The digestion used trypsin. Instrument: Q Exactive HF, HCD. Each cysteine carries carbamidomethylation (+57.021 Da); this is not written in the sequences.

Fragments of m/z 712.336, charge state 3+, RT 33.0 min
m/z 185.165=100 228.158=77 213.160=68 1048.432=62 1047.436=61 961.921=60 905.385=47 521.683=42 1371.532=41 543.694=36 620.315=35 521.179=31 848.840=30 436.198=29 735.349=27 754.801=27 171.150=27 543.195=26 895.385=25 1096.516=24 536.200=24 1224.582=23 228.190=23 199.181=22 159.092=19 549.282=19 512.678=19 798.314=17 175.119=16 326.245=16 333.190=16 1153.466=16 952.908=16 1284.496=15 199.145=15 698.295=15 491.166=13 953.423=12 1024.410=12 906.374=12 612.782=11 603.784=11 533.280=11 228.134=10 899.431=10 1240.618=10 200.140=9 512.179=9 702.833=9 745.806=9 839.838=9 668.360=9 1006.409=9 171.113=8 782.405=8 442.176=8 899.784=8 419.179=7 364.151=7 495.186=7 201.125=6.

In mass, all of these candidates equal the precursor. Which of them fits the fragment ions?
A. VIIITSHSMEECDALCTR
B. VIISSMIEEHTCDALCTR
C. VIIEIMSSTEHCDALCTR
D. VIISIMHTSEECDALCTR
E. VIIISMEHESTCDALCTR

A
Series b and y, matched ions: 18 for A, 11 for B, 11 for C, 13 for D and 12 for E.

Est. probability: 99%
Ion assignments:
- 175.12: y1
- 185.17: a2
- 213.16: b2
- 326.25: b3
- 436.20: y3
- 549.28: y4
- 620.32: y5
- 735.35: y6
- 745.81: y12-H2O^2+
- 754.80: y12^2+
- 798.31: y13^2+
- 839.84: y14-H2O^2+
- 848.84: y14^2+
- 895.39: y7
- 905.39: y15^2+
- 952.91: y16-H2O^2+
- 953.42: y16-NH3^2+
- 961.92: y16^2+
- 1006.41: y8-H2O
- 1024.41: y8
- 1153.47: y9
- 1240.62: b11
- 1284.50: y10
- 1371.53: y11